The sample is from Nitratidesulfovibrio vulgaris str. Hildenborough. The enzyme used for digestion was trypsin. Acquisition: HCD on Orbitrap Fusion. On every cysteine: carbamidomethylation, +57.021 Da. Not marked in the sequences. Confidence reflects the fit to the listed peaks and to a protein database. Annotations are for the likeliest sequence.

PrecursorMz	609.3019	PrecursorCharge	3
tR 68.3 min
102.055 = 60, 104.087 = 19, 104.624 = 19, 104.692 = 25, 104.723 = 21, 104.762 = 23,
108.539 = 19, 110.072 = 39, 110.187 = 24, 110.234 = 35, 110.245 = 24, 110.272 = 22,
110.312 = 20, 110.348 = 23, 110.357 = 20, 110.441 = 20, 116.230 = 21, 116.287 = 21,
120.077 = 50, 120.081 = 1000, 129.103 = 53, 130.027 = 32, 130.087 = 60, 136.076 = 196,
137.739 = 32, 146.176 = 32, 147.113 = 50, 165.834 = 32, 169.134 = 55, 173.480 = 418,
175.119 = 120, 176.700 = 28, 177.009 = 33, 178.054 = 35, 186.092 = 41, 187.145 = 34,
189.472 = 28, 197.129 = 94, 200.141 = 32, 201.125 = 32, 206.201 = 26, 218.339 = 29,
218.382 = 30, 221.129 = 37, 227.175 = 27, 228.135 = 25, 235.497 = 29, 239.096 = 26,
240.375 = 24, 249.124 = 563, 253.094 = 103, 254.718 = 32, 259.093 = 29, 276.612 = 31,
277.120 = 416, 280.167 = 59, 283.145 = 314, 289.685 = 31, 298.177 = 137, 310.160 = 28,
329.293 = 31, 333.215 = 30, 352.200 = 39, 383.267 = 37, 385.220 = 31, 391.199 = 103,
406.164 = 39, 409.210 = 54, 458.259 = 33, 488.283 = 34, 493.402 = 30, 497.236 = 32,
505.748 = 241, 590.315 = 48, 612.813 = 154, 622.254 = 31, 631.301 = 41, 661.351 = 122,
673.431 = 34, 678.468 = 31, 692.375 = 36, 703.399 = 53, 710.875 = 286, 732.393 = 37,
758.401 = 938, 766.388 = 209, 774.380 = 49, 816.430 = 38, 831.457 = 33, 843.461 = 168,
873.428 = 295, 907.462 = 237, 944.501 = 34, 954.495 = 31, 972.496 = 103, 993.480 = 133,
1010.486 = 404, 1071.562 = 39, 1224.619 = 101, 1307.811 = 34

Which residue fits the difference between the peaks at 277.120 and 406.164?
gap=129.044; residue=glutamate (E); residue mass=129.043

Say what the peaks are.
175.119 = y1, 661.351 = y5, 758.401 = y6, 873.428 = y7, 1010.486 = y8, 505.748 = y8 2+, 1224.619 = y10, 612.813 = y10 2+, 710.875 = y12 2+, 277.120 = b2, 406.164 = b3, 497.236 = y8-NH3 2+, 766.388 = y13-H2O 2+, 249.124 = a2, 169.134 = internal-PV-CO, 197.129 = internal-PV, 200.141 = internal-NI-CO, 201.125 = internal-VT, 228.135 = internal-NI, 253.094 = internal-HD, 259.093 = internal-EE, 280.167 = internal-PVT-H2O, 298.177 = internal-PVT, 352.200 = internal-TIH, 102.055 = imm. E, 110.072 = imm. H, 120.081 = imm. F

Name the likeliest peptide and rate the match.
FEEPVTIHDPCNIVR
Assignment confidence: very high, 99%
Other possibilities: none found

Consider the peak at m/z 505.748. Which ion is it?
Identity of m/z 505.748: y8 2+ - the last 8 residues (HDPCNIVR), charge 2+.

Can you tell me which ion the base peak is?
That's imm. F at m/z 120.081, in other words the immonium ion of phenylalanine.